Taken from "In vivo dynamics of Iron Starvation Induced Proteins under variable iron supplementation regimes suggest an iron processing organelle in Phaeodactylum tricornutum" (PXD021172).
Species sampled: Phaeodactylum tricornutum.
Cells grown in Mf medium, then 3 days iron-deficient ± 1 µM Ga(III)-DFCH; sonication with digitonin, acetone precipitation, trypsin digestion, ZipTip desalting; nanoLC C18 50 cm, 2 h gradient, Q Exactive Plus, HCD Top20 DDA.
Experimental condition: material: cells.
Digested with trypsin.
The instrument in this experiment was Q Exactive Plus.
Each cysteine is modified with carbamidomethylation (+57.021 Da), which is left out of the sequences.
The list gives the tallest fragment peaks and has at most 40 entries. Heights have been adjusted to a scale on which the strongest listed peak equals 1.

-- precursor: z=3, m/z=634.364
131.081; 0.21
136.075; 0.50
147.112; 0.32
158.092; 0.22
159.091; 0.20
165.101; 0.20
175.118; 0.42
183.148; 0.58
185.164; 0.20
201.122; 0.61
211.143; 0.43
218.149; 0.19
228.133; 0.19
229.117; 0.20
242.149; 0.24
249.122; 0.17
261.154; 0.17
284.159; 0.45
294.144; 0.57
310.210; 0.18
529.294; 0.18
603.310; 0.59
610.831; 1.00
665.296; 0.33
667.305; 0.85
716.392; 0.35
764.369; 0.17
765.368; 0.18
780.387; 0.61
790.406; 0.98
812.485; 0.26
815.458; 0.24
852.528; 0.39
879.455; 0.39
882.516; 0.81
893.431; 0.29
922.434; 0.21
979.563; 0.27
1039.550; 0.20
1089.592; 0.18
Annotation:
y2 2+ 131.08
y1 147.11
y2 261.15
b3-H2O 284.16
int(PIV) 310.21
b5 529.29
y6-CH4SO 603.31
y6 667.31
y7-CH4SO 716.39
y7 780.39
b8 812.49
y8-CH4SO 815.46
y8 879.46
y10 1089.59
Call: STIQVVLAPIVIGM(ox)TTNK
Confidence: 90%
Also possible: none
PTMs: oxidation on M14
Molecular formula: C84H149N21O26S
Theoretical neutral mass: 1900.0703 Da
Explained intensity: 34%
Observed mass: 1900.070 Da
Order taken from the database: S1-V5, V6-A8, P9-I10, G13-T16